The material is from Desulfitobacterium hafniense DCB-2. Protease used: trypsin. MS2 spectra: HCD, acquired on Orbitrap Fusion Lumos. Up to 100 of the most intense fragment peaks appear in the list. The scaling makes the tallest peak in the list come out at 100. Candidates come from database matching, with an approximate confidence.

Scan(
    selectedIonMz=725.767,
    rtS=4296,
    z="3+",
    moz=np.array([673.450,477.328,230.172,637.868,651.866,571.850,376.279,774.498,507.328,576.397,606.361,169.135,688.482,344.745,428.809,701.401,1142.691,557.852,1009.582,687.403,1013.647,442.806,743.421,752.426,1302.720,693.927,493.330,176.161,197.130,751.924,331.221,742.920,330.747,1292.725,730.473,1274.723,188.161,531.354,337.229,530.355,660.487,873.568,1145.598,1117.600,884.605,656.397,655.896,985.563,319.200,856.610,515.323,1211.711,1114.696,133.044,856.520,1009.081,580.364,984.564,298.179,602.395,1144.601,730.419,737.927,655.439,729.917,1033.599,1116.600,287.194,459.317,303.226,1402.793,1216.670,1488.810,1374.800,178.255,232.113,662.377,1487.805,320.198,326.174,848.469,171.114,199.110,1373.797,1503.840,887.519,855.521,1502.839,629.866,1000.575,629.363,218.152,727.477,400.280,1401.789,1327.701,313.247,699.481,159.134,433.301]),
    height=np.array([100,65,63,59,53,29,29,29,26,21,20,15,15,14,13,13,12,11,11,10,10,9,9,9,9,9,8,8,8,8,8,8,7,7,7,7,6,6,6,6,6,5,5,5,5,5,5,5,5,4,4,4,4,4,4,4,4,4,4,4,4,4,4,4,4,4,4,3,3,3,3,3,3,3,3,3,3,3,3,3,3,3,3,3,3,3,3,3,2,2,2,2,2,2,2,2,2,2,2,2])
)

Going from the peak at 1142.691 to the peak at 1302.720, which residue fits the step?
Gap of 160.029 observed, consistent with residue mass 160.031 for cysteine (C) with carbamidomethylation.

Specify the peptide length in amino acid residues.
Its length is 13 residues.

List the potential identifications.
  [+229.1629]-TK[+229.1629]PVEEC[+57.0215]VTPVTK[+229.1629] (confidence 99%)

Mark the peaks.
133.04 (C(cam) immonium), 169.14 (int(PV-CO)), 171.11 (int(TP-CO)), 197.13 (int(PV)), 199.11 (int(TP)), 230.17 (intact tag), 298.18 (int(VTP)), 303.23 (a1), 326.17 (int(PVE)), 331.22 (b1), 337.23 (y4++), 344.75 (b2++), 376.28 (y1), 442.81 (b4++), 459.32 (y2-H2O), 477.33 (y2), 507.33 (b5++), 571.85 (b6++), 576.40 (y3), 651.87 (b7++), 655.44 (y4-H2O), 660.49 (a2), 673.45 (y4), 688.48 (b2), 701.40 (b8++), 742.92 (b9-H2O++), 743.42 (b9-H2O++ isotope), 751.92 (b9++), 752.43 (b9++ isotope), 774.50 (y5), 856.61 (a4), 873.57 (y6), 884.61 (b4), 1013.65 (b5), 1033.60 (y7), 1114.70 (a6), 1142.69 (b6), 1274.72 (a7), 1302.72 (b7), 1373.80 (a8), 1374.80 (a8 isotope), 1401.79 (b8), 1402.79 (b8 isotope), 1487.81 (y11), 1488.81 (y11 isotope), 1502.84 (b9), 1503.84 (b9 isotope)